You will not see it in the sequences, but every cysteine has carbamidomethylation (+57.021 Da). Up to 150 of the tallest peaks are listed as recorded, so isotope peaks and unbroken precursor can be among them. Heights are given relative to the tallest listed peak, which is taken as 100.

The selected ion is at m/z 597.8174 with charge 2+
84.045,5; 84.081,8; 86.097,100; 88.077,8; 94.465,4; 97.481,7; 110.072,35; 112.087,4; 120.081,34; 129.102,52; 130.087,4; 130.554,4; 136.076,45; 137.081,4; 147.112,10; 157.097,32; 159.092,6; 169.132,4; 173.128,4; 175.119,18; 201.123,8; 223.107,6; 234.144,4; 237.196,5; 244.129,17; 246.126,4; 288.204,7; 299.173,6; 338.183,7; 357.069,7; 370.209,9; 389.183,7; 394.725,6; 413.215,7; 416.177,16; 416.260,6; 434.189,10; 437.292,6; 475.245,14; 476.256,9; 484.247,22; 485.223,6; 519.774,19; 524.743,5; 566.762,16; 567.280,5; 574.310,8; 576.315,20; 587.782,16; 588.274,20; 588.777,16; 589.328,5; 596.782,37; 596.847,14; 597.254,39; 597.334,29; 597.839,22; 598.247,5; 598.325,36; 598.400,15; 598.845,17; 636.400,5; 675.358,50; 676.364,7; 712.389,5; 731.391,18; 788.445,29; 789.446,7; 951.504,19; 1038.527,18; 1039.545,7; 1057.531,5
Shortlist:
* [+43.0058]-LSYLTVHYR: secure, 99%
Mods: carbamylation on the N-terminus | Calculated monoisotopic mass: 1193.6193 Da | Organism: Homo sapiens
Labelled peaks:
- 86.097: imm. L/I
- 110.072: imm. H
- 112.087: imm. R-NH3
- 129.102: a1
- 136.076: imm. Y
- 137.081: imm. Y iso1
- 157.097: b1
- 173.128: internal TV-CO
- 175.119: y1
- 201.123: internal TV
- 244.129: b2
- 338.183: y2
- 389.183: b3-H2O
- 394.725: y6++
- 475.245: y3
- 476.256: y7++
- 519.774: y8++
- 574.310: y4
- 675.358: y5
- 676.364: y5 iso1
- 788.445: y6
- 789.446: y6 iso1
- 951.504: y7
- 1038.527: y8

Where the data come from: The sample was taken from Homo sapiens. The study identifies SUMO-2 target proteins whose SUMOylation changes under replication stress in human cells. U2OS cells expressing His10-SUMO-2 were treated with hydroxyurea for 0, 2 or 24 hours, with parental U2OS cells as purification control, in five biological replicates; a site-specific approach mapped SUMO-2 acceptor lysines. The sample: strain: U2OS; treatment: untreated; time: 0 h; extract: His10-SUMO-2 conjugate purification (denaturing). Proteolytic enzyme: trypsin. Fragmentation technique: HCD.